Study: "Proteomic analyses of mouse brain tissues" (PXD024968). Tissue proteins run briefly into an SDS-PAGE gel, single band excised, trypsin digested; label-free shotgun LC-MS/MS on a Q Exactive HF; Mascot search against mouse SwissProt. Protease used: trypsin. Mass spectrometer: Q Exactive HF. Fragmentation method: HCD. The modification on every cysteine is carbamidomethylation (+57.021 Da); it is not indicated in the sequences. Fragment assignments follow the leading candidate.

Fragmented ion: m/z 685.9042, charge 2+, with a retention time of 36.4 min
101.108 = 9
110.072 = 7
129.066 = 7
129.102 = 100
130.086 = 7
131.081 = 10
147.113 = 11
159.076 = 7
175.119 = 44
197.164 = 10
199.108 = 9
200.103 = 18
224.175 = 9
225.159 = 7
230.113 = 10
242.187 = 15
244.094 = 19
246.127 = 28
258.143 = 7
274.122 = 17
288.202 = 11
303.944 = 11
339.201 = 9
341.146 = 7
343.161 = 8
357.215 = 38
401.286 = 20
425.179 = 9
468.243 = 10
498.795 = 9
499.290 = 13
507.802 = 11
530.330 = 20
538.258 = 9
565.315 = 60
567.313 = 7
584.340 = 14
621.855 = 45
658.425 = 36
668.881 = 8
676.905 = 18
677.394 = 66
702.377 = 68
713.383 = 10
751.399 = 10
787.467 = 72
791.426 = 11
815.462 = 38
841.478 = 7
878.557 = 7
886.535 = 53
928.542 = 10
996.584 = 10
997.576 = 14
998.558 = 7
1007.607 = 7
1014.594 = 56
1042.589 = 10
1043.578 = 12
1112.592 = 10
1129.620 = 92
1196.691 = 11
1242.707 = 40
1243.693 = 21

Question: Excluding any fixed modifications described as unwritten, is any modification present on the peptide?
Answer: No, nothing to report.

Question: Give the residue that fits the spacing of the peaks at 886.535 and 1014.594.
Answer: The difference is 128.059, which corresponds to glutamine (Q), residue mass 128.059.

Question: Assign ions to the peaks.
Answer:
y1 +R: 175.119
y2 +L: 288.202
y3 +L: 401.286
y4 +E: 530.330
y5 +K: 658.425
y6 +E: 787.467
y7 +V: 886.535
y8 +Q: 1014.594
y8++: 507.802
y9 +D: 1129.620
y9++: 565.315
y10 +L: 1242.707
y10++: 621.855
b2 +KL: 242.187
b3 +D: 357.215
b5 +QV: 584.340
b6 +E: 713.383
b7 +K: 841.478
b10 +ELL: 1196.691
y8-H2O: 996.584
y8-NH3: 997.576
y8-H2O++: 498.795
y8-NH3++: 499.290
y9-NH3: 1112.592
b2-H2O: 224.175
b2-NH3: 225.159
b3-H2O: 339.201
b4-NH3: 468.243
b5-NH3: 567.313
a1: 101.108
p-H2O++: 676.905
p-NH3++: 677.394
internal DQ: 244.094
internal EK: 258.143
internal DQV: 343.161

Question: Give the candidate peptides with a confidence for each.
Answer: KLDQVEKELLR
P(correct): 99%
Alternative assignments: none close
Apparently also in the isolation window: GAAQNIIPASTGAAK (2+, m/z 685.37): b2 129.066, y1 147.113, b3 200.103, y8 702.377, y9 815.462, y10 928.542, y11 1042.589